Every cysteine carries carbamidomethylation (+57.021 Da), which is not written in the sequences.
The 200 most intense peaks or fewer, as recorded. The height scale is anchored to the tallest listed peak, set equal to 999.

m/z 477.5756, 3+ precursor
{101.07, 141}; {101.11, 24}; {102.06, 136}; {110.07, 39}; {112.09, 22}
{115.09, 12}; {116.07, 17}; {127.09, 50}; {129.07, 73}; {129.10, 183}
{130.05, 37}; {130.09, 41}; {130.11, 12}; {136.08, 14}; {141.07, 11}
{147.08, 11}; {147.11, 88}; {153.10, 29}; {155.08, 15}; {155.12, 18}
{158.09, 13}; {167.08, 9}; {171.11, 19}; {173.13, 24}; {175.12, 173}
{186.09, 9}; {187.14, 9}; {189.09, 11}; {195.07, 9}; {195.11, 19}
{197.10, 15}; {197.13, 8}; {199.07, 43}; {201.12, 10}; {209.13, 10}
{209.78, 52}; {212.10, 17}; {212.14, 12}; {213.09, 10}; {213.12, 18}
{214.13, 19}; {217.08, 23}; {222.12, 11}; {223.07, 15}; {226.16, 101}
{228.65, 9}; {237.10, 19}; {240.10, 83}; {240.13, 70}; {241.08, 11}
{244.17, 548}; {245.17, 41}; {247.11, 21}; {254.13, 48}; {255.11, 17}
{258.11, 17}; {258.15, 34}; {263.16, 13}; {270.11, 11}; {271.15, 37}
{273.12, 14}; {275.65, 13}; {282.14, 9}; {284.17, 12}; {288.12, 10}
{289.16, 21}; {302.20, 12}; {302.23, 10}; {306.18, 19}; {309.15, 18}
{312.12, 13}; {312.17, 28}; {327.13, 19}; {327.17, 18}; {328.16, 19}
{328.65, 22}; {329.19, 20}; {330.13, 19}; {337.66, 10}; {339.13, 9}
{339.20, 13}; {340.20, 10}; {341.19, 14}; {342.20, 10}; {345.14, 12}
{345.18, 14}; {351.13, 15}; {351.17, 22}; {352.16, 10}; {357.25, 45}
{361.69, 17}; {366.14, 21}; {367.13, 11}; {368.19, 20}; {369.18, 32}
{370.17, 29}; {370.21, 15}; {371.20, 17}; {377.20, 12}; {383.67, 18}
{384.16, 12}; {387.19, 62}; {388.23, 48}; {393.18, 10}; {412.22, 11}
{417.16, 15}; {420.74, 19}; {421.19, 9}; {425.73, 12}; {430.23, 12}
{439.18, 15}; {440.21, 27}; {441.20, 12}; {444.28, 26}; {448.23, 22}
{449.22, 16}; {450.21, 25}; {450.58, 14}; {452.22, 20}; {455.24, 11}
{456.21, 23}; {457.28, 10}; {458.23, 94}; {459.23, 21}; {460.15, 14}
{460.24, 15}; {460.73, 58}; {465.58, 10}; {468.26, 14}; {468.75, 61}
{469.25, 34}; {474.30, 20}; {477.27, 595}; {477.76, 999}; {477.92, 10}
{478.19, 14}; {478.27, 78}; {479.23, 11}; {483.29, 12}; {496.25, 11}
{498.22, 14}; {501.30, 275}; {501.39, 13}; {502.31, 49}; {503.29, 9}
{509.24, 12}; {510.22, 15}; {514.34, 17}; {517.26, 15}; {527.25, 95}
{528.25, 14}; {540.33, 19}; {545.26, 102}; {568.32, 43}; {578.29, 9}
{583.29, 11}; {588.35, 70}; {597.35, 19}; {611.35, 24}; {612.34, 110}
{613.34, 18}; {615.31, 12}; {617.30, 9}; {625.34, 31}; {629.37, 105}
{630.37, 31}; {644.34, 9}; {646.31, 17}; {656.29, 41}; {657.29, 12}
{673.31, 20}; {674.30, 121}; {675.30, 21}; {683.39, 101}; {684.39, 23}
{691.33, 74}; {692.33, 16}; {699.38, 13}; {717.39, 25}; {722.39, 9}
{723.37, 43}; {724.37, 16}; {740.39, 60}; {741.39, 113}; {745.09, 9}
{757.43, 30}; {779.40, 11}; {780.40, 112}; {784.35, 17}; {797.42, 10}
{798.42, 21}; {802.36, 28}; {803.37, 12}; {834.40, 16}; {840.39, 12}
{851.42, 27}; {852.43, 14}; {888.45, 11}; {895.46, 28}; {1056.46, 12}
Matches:
* KEEASEQQGSLPK (99%)
Chemical formula: C59H99N17O24
Calculated mass: 1429.7049 Da
Precursor mass error: +0.1 ppm
Backbone bonds with an ion: 11 of 12
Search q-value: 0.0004
Order taken from the database: K1-E2
Peak identities:
101.07 imm Q
101.11 a1
102.06 imm E
129.10 y1-H2O
130.09 y1-NH3
130.11 y1-H2O iso1
147.11 y1
158.09 internal-QG-CO
173.13 internal-SL-CO
186.09 internal-QG
189.09 internal-SE-CO
199.07 internal-SE-H2O
201.12 internal-SL
214.13 y4-NH3++
217.08 internal-SE
226.16 y2-H2O
240.10 internal-EQ-H2O
240.13 b2-H2O
244.17 y2
245.17 y2 iso1
255.11 internal-QGS-H2O
258.11 internal-EQ
258.15 b2
273.12 internal-QGS
306.18 y6-H2O++
312.12 internal-EEA-H2O
328.65 b6-H2O++
330.13 internal-EEA
337.66 b6++
357.25 y3
369.18 b3-H2O
387.19 b3
417.16 internal-EEAS
430.23 a4
440.21 b4-H2O
441.20 b4-NH3
444.28 y4
458.23 b4
459.23 b4 iso1
483.29 y5-H2O
501.30 y5
502.31 y5 iso1
517.26 a5
527.25 b5-H2O
528.25 b5-H2O iso1
545.26 b5
611.35 y6-H2O
612.34 y6-NH3
613.34 y6-NH3 iso1
629.37 y6
630.37 y6 iso1
646.31 a6
656.29 b6-H2O
657.29 b6-H2O iso1
674.30 b6
675.30 b6 iso1
740.39 y7-NH3
757.43 y7
784.35 b7-H2O
802.36 b7
803.37 b7 iso1
1056.46 b10-H2O

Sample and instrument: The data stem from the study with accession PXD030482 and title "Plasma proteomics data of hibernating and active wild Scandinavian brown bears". Sample from Ursus arctos arctos. Sample details: material: blood plasma (EDTA); extract: 50K MWCO filter permeate. The proteins underwent trypsin digestion. MS2 spectra: HCD, acquired on Q Exactive HF.